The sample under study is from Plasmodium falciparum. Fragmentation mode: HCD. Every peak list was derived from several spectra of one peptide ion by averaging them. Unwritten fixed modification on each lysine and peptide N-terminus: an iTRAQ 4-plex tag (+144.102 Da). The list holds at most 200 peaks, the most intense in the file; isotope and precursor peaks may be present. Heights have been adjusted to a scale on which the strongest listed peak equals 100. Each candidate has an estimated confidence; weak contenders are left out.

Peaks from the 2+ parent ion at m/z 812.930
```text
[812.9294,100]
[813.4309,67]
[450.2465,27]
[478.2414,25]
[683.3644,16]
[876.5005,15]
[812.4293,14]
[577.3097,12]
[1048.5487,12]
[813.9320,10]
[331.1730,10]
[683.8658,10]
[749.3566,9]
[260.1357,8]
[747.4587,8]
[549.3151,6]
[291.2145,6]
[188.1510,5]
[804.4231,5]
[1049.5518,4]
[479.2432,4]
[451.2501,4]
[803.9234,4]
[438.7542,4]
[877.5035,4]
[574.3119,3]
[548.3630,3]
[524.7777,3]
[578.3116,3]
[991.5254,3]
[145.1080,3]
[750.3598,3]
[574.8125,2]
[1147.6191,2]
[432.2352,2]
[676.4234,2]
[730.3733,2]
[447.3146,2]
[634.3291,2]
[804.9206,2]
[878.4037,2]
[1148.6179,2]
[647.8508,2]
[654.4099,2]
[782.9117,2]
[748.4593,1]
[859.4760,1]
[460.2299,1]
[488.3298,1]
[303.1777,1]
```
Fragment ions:
prec(2+): 812.9294
prec(2+) isotope: 813.4309
a3: 450.2465
b3: 478.2414
y11(2+): 683.3644
y6: 876.5005
b4: 577.3097
y8: 1048.5487
prec(2+) 2nd isotope: 813.9320
b2: 331.1730
y11(2+) isotope: 683.8658
b6: 749.3566
b1: 260.1357
y5: 747.4587
a4: 549.3151
prec-NH3(2+): 804.4231
y8 isotope: 1049.5518
b3 isotope: 479.2432
a3 isotope: 451.2501
prec-H2O(2+): 803.9234
y6(2+): 438.7542
y6 isotope: 877.5035
y9(2+): 574.3119
y3: 548.3630
y8(2+): 524.7777
b4 isotope: 578.3116
y7: 991.5254
whole tag: 145.1080
b6 isotope: 750.3598
y9(2+) isotope: 574.8125
y9: 1147.6191
y4: 676.4234
y2: 447.3146
b5: 634.3291
prec-NH3(2+) isotope: 804.9206
b7: 878.4037
y9 isotope: 1148.6179
y10(2+): 647.8508
y5 isotope: 748.4593
y6-NH3: 859.4760
b3-H2O: 460.2299
a2: 303.1777
Leading candidate: DAFVGDEAQTKR, firm, 99%
Modifications: only the fixed ones | Bond coverage: 10 of 11 | Protein match: Actin-1 (ACT1, Q8I4X0) | Species: Plasmodium falciparum